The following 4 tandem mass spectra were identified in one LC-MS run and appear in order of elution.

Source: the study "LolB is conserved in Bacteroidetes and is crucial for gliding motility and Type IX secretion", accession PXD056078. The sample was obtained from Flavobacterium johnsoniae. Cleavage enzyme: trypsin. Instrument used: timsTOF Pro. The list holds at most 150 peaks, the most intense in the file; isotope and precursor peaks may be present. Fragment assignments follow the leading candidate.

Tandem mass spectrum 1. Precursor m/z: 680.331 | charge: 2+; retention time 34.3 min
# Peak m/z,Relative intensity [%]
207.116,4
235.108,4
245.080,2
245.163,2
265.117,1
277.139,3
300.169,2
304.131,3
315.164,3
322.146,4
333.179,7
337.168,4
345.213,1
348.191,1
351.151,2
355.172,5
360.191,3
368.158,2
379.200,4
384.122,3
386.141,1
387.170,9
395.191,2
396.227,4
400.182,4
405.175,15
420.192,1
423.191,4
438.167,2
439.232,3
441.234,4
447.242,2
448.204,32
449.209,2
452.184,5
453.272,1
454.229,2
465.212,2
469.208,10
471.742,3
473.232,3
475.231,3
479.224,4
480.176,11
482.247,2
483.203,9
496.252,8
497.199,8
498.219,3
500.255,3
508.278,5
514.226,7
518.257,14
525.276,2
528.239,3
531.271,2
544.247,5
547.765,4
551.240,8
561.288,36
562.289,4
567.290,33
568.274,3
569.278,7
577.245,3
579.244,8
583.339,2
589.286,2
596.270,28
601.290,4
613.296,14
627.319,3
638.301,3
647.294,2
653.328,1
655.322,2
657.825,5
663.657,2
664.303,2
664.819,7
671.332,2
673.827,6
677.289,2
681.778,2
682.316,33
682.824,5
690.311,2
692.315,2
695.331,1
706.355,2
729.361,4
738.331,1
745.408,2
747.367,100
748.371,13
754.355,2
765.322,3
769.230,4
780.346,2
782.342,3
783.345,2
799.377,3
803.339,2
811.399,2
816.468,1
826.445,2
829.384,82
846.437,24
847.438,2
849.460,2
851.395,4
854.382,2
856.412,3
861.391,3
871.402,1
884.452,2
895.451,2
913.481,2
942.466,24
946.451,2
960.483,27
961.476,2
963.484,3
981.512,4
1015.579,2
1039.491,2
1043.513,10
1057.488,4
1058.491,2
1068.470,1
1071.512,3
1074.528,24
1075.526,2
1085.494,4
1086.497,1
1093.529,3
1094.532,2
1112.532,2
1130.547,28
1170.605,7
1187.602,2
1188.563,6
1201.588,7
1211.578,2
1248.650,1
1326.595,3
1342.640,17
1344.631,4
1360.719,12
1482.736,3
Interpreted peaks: 333.179 -> y3 +EGK, 448.204 -> y4 +D, 561.288 -> y5 +L, 747.367 -> y6 +W, 846.437 -> y7 +V, 960.483 -> y8 +N, 1074.528 -> y9 +N, 1187.602 -> y10 +I, 400.182 -> b4, 514.226 -> b5 +N, 613.296 -> b6 +V, 799.377 -> b7 +W, 315.164 -> y3-H2O, 729.361 -> y6-H2O, 942.466 -> y8-H2O, 471.742 -> y8-H2O^2, 1057.488 -> y9-NH3, 497.199 -> b5-NH3, 596.270 -> b6-NH3, 782.342 -> b7-NH3, 671.332 -> p-H2O^2, 449.209 -> y4 isotope, 562.289 -> y5 isotope, 748.371 -> y6 isotope, 783.345 -> b7-NH3 isotope, 847.438 -> y7 isotope, 1058.491 -> y9-NH3 isotope, 1075.526 -> y9 isotope
Possible sequences:
1. GDINNVWLDEGK: high
PTMs: none
Share of listed intensity explained: 39%
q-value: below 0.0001
Protein's organism: Flavobacterium johnsoniae

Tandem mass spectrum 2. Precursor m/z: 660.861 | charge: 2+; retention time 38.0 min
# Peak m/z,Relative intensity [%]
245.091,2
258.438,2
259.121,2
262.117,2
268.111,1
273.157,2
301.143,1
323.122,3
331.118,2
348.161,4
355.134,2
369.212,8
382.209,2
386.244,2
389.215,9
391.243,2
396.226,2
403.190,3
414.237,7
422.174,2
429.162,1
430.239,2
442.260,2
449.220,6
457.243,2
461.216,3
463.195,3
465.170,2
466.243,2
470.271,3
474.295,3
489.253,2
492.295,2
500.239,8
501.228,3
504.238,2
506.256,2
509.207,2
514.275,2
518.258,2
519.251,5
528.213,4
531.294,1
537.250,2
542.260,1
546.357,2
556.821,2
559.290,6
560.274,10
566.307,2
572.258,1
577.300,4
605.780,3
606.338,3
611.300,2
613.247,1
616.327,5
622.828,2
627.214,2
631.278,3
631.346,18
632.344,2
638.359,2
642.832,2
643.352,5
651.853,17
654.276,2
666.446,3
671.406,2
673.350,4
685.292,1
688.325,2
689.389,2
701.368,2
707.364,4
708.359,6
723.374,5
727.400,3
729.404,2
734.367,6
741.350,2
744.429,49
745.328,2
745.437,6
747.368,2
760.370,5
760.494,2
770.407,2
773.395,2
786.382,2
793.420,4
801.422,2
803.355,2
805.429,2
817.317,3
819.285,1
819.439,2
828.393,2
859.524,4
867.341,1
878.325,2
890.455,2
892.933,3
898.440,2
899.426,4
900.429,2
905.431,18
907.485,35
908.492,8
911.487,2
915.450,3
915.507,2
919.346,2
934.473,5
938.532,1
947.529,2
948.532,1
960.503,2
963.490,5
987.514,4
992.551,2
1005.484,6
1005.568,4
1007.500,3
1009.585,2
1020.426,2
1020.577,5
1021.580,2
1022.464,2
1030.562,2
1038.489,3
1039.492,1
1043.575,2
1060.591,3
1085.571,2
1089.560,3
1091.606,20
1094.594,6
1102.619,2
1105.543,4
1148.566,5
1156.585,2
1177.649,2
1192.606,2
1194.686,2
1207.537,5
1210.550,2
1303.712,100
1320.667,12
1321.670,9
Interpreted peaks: 389.215 -> y4, 518.258 -> y5 +E, 631.346 -> y6 +L, 744.429 -> y7 +L, 907.485 -> y8 +Y, 1020.577 -> y9 +L, 1091.606 -> y10 +A, 414.237 -> b4, 577.300 -> b5 +Y, 501.228 -> y5-NH3, 727.400 -> y7-NH3, 890.455 -> y8-NH3, 396.226 -> b4-H2O, 559.290 -> b5-H2O, 560.274 -> b5-NH3, 673.350 -> b6-NH3, 1085.571 -> b10-H2O, 273.157 -> a3, 386.244 -> a4, 651.853 -> p-H2O^2, 632.344 -> y6 isotope, 745.437 -> y7 isotope, 908.492 -> y8 isotope, 1021.580 -> y9 isotope
Possible sequences:
1. QTALYLLENGAK: high
PTMs: none
Share of listed intensity explained: 33%
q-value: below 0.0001
Protein's organism: Flavobacterium johnsoniae

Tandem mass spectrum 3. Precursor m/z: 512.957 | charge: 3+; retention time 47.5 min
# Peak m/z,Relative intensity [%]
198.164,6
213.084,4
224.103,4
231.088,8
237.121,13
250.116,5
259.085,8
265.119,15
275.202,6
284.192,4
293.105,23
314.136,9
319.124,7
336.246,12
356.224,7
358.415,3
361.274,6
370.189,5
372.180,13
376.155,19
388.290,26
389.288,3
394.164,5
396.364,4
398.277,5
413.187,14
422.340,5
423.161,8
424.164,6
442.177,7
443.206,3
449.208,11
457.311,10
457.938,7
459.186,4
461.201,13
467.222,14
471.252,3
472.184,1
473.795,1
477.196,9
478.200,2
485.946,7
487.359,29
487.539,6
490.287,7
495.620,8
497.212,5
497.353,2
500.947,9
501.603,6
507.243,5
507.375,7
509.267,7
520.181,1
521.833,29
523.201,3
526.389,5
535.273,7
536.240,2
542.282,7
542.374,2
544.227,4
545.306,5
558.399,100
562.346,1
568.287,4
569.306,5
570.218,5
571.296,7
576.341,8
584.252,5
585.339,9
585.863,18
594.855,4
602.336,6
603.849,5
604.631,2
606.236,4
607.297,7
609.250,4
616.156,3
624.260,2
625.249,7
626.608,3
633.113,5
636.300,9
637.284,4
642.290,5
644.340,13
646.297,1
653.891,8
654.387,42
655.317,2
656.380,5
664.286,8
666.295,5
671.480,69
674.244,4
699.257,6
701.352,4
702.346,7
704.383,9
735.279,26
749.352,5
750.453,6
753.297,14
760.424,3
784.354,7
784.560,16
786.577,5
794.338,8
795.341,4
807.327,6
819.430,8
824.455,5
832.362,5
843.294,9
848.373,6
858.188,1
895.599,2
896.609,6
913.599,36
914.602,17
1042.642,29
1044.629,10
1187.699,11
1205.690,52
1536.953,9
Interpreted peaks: 275.202 -> y2 +KK, 388.290 -> y3 +L, 487.359 -> y4 +V, 558.399 -> y5 +A, 671.480 -> y6 +L, 336.246 -> y6^2, 784.560 -> y7 +I, 913.599 -> y8 +E, 457.311 -> y8^2, 1042.642 -> y9 +E, 521.833 -> y9^2, 1205.690 -> y10 +Y, 653.891 -> y11^2 +T, 624.260 -> b5, 753.297 -> b6 +E, 895.599 -> y8-H2O, 1187.699 -> y10-H2O, 594.855 -> y10-NH3^2, 213.084 -> b2-H2O, 314.136 -> b3-H2O, 477.196 -> b4-H2O, 606.236 -> b5-H2O, 735.279 -> b6-H2O, 848.373 -> b7-H2O, 237.121 -> int. TY-CO, 265.119 -> int. TY, 523.201 -> int. TYEE, 478.200 -> b4-H2O isotope, 914.602 -> y8 isotope
Possible sequences:
1. ETTYEEILAVLKK: high
PTMs: none
Share of listed intensity explained: 46%
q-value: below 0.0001

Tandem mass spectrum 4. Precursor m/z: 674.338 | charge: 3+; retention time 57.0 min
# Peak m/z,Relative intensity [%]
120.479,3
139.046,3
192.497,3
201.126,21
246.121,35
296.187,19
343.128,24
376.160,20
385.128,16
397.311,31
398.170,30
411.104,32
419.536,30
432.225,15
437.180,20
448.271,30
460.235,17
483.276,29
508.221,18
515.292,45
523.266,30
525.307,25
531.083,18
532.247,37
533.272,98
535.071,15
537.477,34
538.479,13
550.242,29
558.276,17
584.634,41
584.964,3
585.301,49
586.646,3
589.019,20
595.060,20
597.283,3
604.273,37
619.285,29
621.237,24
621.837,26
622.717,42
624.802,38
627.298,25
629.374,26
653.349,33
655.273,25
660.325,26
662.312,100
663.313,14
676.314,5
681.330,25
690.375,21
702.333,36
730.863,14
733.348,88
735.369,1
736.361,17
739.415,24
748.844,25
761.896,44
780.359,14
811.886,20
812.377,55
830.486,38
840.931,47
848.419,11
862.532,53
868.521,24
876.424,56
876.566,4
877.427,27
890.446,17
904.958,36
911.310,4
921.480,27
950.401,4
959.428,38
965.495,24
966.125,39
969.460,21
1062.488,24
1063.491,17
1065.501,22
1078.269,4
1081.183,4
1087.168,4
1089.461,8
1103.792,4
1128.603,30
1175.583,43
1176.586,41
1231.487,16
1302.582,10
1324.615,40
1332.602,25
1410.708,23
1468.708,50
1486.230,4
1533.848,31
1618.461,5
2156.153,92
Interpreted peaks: 432.225 -> y4, 533.272 -> y5 +T, 662.312 -> y6 +E, 733.348 -> y7 +A, 876.424 -> b7, 1062.488 -> b9 +AD, 1175.583 -> b10 +L, 663.313 -> y6 isotope, 877.427 -> b7 isotope, 1063.491 -> b9 isotope, 1176.586 -> b10 isotope
Possible sequences:
1. ADYIHYLADLLAETNNGK: fairly high
PTMs: none
Share of listed intensity explained: 19%
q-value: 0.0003
Protein's organism: Flavobacterium johnsoniae